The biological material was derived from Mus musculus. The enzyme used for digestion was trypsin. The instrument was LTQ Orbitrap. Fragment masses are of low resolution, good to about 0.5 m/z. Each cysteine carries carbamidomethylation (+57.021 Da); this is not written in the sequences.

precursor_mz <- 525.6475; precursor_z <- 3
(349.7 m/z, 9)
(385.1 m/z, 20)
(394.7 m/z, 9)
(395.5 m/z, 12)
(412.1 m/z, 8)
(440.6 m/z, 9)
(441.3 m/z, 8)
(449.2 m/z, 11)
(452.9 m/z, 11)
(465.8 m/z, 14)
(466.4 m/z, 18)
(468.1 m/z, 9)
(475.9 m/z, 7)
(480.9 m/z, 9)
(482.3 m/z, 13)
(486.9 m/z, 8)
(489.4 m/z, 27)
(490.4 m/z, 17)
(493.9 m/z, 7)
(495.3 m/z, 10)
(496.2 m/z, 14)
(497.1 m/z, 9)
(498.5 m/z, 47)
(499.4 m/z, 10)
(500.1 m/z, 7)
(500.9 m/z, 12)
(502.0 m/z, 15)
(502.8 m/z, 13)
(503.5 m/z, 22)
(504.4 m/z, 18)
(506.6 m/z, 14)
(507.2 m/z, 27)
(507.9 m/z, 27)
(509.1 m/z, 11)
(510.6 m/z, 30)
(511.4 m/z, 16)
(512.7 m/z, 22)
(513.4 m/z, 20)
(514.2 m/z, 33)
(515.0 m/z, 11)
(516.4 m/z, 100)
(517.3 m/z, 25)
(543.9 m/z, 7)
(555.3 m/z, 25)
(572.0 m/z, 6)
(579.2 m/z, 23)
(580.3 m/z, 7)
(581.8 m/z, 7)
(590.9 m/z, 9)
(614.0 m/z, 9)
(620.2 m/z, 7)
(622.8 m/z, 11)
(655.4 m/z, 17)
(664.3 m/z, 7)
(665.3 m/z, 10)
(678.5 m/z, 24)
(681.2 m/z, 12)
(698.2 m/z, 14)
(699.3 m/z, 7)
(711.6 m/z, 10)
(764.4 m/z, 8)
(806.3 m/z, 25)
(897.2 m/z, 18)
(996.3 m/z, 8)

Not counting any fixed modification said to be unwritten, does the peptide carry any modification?
Yes, it is modified: a heavy SILAC label on K15.

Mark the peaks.
579.2 (y5) | 678.5 (y6) | 806.3 (y7) | 698.2 (b7) | 349.7 (b7(2+)) | 385.1 (b8(2+)) | 897.2 (b9) | 996.3 (b10) | 498.5 (b10(2+)) | 555.3 (b11(2+)) | 590.9 (b12(2+)) | 655.4 (b13(2+)) | 543.9 (y10-H2O(2+)) | 581.8 (b12-H2O(2+)) | 449.2 (b9(2+) or y4-NH3) | 580.3 (y5 isotope) | 699.3 (b7 isotope)

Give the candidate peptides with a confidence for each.
1. LASQANIAQVLAELK(+6) | confident, 99%

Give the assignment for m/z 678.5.
The annotation at m/z 678.5 is y6, which stands for the last 6 residues (VLAELK), charge 1+.